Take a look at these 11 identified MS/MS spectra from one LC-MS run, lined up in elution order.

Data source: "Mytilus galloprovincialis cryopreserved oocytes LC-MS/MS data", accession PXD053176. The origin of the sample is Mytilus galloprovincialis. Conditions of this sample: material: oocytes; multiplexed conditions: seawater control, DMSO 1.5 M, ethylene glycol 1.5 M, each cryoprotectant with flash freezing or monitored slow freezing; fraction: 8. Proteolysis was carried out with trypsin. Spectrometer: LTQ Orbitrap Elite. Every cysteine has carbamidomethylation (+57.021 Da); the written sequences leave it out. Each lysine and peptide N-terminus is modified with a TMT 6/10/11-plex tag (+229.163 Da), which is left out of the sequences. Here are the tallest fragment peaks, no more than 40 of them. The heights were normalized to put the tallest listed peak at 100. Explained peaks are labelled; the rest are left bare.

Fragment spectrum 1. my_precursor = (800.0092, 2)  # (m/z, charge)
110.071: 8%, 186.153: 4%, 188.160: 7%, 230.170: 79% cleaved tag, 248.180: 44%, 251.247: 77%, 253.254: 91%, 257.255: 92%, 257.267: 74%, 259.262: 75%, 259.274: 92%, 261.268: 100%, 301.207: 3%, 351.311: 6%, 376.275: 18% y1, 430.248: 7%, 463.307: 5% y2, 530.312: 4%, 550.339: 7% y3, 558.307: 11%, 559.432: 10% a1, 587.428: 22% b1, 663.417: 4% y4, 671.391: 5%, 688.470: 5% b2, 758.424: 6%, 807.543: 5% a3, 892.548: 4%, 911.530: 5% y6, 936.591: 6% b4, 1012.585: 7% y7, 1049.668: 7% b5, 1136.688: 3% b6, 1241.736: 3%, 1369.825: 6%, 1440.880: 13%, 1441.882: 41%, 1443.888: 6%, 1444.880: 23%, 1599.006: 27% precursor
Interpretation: KTFTLSSK, very likely, 90%

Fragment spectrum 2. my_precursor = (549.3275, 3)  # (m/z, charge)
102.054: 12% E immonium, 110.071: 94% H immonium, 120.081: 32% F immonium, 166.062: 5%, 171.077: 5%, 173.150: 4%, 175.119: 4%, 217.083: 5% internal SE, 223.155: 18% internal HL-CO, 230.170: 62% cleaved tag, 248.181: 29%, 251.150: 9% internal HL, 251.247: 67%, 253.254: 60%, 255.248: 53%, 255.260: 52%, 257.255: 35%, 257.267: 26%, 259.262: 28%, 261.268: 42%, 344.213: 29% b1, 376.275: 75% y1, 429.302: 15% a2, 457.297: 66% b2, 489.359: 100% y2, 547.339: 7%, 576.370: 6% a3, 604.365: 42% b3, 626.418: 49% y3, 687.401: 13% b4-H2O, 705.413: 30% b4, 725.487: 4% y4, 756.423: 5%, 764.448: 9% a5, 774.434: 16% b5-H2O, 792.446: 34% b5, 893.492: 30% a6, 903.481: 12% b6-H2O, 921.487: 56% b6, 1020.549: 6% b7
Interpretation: NLFTSEVHLK, near certain, 99%

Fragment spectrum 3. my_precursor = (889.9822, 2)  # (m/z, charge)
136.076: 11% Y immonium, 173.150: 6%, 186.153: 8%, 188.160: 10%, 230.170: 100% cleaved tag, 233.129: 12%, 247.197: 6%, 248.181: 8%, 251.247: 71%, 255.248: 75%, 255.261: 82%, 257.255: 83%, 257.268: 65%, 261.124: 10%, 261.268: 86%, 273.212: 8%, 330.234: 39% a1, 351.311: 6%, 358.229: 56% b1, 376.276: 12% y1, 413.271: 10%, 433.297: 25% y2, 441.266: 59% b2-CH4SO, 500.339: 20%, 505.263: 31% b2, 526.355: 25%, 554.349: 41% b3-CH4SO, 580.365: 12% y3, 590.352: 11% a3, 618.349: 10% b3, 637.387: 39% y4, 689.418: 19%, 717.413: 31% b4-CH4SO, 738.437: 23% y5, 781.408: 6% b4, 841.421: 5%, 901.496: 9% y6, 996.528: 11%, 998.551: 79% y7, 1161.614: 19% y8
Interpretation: QM(ox)IYPYTGFGK, near certain, 99%

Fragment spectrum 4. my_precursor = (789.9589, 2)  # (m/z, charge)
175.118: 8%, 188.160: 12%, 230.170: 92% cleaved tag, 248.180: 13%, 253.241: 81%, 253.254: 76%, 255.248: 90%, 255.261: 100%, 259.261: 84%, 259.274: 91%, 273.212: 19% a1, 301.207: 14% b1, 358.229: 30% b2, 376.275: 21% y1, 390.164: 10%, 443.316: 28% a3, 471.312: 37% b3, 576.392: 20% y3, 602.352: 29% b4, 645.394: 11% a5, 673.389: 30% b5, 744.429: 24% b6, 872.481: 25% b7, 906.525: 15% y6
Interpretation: AGLMAAQMSLK, near certain, 99%

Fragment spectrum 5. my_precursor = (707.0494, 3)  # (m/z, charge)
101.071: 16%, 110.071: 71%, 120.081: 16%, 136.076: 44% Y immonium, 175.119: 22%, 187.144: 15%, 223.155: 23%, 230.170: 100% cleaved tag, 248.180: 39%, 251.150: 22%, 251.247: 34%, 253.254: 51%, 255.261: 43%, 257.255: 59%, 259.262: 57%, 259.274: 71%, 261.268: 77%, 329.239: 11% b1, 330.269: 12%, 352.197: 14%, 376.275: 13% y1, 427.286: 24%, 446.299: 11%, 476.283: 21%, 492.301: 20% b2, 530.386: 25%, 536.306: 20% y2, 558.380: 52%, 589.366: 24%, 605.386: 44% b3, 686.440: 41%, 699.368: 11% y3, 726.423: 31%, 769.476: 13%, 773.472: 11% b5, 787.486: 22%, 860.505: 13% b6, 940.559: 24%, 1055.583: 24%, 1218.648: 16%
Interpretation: VYLPASVM(ox)VNTYCK, very likely, 90%

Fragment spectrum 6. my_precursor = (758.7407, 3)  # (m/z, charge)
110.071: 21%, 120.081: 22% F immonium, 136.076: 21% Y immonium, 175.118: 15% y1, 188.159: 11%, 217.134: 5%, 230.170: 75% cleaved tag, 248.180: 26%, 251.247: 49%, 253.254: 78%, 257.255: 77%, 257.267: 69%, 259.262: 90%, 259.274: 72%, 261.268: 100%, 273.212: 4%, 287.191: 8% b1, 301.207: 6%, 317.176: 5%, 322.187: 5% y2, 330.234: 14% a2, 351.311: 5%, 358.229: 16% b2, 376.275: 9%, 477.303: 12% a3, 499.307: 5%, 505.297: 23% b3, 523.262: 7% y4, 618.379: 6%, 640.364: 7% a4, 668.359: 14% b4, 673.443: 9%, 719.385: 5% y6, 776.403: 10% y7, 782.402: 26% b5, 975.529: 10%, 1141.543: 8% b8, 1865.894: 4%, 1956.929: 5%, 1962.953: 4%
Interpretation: GAFYNPFDKGPVSNFR, near certain, 99%

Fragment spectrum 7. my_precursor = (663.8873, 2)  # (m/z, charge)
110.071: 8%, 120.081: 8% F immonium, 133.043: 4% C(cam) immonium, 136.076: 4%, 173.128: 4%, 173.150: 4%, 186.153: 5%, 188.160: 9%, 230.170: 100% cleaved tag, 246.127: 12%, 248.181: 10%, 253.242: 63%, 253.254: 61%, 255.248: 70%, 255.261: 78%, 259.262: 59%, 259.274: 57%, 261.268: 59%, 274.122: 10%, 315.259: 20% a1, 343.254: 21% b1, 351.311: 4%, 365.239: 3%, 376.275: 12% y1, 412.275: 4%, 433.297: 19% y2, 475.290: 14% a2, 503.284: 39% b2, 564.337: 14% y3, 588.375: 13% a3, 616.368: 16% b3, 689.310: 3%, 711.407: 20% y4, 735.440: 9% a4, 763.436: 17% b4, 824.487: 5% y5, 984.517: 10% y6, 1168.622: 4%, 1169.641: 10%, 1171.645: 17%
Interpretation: LCIFMGK, near certain, 99%

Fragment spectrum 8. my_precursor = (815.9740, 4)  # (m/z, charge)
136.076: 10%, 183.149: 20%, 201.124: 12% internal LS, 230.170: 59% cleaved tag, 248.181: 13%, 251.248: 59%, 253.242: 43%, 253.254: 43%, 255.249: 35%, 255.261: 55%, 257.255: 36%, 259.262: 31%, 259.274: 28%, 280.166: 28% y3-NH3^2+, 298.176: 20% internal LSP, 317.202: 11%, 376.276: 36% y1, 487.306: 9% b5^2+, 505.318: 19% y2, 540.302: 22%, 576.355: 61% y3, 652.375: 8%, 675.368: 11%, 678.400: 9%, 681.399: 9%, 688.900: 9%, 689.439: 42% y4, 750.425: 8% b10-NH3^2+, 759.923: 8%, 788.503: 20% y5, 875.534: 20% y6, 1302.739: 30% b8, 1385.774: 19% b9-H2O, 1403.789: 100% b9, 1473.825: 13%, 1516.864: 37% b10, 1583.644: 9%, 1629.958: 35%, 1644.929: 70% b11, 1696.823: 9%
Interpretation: GKDTIQSNTIQLSPISMLSVIAEK, very likely, 90%

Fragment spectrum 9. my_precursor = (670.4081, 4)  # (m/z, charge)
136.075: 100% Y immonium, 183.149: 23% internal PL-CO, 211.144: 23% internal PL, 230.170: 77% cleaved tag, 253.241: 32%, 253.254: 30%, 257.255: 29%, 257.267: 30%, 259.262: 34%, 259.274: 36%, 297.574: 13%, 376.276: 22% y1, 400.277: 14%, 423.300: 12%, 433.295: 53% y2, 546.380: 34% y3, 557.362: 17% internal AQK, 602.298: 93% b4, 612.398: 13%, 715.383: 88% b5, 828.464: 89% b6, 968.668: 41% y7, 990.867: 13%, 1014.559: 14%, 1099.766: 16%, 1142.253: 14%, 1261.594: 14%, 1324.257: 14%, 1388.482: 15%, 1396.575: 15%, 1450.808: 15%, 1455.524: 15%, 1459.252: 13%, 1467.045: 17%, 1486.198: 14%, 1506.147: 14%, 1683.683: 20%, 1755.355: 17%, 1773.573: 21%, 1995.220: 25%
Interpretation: DAADLLYYAQKPLVIIGK, very likely, 90%

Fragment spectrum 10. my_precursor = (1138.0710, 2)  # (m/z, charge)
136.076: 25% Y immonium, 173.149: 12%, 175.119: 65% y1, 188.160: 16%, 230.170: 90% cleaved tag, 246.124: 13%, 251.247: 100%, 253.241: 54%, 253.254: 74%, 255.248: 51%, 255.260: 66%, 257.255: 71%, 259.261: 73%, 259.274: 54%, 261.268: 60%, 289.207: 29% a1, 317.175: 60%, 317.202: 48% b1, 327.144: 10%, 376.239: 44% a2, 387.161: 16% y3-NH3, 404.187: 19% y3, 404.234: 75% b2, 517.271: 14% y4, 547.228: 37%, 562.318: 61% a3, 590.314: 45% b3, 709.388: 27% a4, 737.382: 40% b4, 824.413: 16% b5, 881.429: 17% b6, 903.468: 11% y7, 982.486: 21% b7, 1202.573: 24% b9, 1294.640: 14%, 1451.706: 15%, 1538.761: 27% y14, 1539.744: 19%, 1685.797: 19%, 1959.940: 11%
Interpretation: SSWFSGTYGVASWLINDR, near certain, 99%

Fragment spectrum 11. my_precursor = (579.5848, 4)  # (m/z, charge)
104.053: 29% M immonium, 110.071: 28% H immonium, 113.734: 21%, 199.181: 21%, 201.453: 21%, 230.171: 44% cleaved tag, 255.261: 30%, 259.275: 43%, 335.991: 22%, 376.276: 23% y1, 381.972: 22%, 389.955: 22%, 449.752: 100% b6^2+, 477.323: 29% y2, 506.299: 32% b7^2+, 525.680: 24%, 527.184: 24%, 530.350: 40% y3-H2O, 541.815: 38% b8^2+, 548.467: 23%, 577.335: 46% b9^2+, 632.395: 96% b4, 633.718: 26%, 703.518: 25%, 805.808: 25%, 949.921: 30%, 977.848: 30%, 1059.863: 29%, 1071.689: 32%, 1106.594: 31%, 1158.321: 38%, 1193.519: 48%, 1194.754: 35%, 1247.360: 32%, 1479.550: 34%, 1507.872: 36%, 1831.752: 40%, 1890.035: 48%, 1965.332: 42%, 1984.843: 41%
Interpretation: IFAAHELAAIIDAAMATK, very likely, 90%